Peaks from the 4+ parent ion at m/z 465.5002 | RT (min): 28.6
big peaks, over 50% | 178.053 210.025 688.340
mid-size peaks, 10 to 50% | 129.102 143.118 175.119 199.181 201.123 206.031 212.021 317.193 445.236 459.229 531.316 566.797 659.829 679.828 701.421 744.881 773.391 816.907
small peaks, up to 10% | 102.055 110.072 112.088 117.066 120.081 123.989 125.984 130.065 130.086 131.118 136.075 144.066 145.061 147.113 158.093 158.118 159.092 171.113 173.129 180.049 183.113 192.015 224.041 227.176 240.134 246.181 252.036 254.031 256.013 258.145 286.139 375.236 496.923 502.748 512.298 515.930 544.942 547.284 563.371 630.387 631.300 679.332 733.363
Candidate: LISGLGGEKDRWTEAAR (99%)
Modifications: none
Elemental formula: C80H131N25O26
Precursor mass error: +1.1 ppm
Explained intensity: 53%
Cleavages seen: 12 of 16
Taxon: Homo sapiens
Neutral mass: 1857.972 Da
Stretches of unproven order: G7-E8, T13-E14
Annotation: immonium E = 102.055; immonium R-NH3 = 112.088; internal SG-CO = 117.066; internal GL-CO = 143.118; internal SG = 145.061; y1-NH3 = 158.093; immonium W = 159.092; internal GL = 171.113; internal IS-CO = 173.129; y1 = 175.119; internal IS-H2O = 183.113; a2 = 199.181; internal IS = 201.123; b2 = 227.176; internal EK-H2O = 240.134; internal EK = 258.145; y3 = 317.193; y7^2 = 445.236; y12^3 = 459.229; y13^3 = 496.923; y8^2 = 502.748; y14^3 = 515.930; y15^3 = 544.942; y5 = 547.284; y9^2 = 566.797; y11^2 = 659.829; y12-H2O^2 = 679.332; y12-NH3^2 = 679.828; y12^2 = 688.340; y6 = 733.363; y13^2 = 744.881; y14^2 = 773.391; y15^2 = 816.907

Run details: Origin (species): Homo sapiens. Sample conditions: material: ejaculated spermatozoa. The peptides result from digestion with trypsin. The peptide ions were fragmented by HCD.